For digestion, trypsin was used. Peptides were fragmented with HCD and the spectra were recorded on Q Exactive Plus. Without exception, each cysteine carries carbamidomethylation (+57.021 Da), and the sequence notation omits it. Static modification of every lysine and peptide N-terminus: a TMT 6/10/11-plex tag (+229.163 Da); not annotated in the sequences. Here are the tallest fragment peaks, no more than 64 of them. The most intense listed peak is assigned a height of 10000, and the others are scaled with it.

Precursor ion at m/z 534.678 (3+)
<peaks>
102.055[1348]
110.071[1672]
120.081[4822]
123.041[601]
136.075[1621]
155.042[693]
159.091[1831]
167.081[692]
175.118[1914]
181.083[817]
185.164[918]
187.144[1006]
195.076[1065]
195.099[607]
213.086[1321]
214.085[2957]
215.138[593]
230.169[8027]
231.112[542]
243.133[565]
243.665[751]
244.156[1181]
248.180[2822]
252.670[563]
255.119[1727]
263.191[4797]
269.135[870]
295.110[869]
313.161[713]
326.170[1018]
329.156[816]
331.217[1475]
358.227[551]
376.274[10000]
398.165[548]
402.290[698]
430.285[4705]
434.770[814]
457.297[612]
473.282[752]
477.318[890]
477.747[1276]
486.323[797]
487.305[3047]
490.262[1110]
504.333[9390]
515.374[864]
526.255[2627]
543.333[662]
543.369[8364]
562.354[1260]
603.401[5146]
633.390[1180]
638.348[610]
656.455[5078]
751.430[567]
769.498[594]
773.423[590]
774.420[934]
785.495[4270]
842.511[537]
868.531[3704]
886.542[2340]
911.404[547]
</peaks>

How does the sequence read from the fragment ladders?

The 3+ precursor at m/z 534.678 corresponds to a neutral mass of 1601.012 Da.

The y ions, taken from the C-terminus, build up from water plus a proton (19.018):
y1 376.274: +357.256 = K(+229.16)
y2 504.333: +128.059 = Q
y3 603.401: +99.068 = V
Step from the last y ion to MH+: 998.62 = residues left unassigned

From the N-terminus, the b series, with one proton (1.007) as its origin:
b1 331.217: +330.210 = T with the terminal +229.16
b2 430.285: +99.068 = V
b3 543.369: +113.084 = L/I
b4 656.455: +113.086 = L/I
b5 785.495: +129.040 = E
b6 886.542: +101.047 = T

Joining the ladders at b 886.542 and y 603.401: 113.08 = L/I

TVILETLVQK, calculated mass 1601.017 Da, is the peptide that was matched. Note that the steps do not separate L from I.

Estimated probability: 99%
Peak annotations:
immonium E: 102.055
internal TL-CO: 187.144
internal TL: 215.138
intact tag: 230.169
internal LE: 243.133
y2-NH3^2+: 244.156
y2^2+: 252.670
b1: 331.217
y1: 376.274
a2: 402.290
b2: 430.285
y2-H2O: 486.323
y2-NH3: 487.305
y2: 504.333
a3: 515.374
b3: 543.369
y3: 603.401
b4: 656.455
b5: 785.495
b6-H2O: 868.531
b6: 886.542